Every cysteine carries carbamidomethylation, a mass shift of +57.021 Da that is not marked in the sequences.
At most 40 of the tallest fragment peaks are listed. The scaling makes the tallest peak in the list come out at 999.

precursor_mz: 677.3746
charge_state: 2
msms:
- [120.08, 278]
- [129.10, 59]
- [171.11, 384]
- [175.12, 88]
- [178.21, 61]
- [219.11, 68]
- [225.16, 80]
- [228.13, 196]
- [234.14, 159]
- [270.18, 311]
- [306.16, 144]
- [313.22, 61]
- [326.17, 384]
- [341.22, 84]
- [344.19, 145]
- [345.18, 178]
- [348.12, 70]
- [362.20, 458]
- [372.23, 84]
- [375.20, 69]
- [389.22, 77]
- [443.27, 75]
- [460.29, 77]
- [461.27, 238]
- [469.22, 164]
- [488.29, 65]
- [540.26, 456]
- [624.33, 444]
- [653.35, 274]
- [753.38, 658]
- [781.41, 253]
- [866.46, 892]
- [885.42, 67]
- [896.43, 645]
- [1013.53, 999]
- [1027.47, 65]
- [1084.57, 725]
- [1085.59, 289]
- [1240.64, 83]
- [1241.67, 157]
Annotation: 120.08 F immonium; 129.10 y1-H2O; 171.11 b2; 219.11 internal-AF; 228.13 internal-VQ; 234.14 y2; 270.18 b3; 313.22 a4; 341.22 b4; 344.19 y3-H2O; 345.18 y3-NH3; 362.20 y3; 375.20 internal-GVAF; 443.27 y4-H2O; 460.29 a5; 461.27 y4; 488.29 b5; 624.33 y5; 753.38 y6; 866.46 y7; 1013.53 y8; 1084.57 y9; 1240.64 y11
Potential peptides:
* LGVAFLEYVQSK, probability 0.99
Modifications: none
Molecular formula: C64H100N14O18
Precursor error: +0.5 ppm
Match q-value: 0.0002
Protein: HEAT repeat-containing protein 1 (LOC113501109, A0A7E5WB88)
Precursor neutral mass: 1352.735 Da

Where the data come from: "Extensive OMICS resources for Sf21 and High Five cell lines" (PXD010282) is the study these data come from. The study covers Spodoptera frugiperda and Trichoplusia ni. enzyme=trypsin. The software merged each recognised isotope cluster into one peak at charge 1.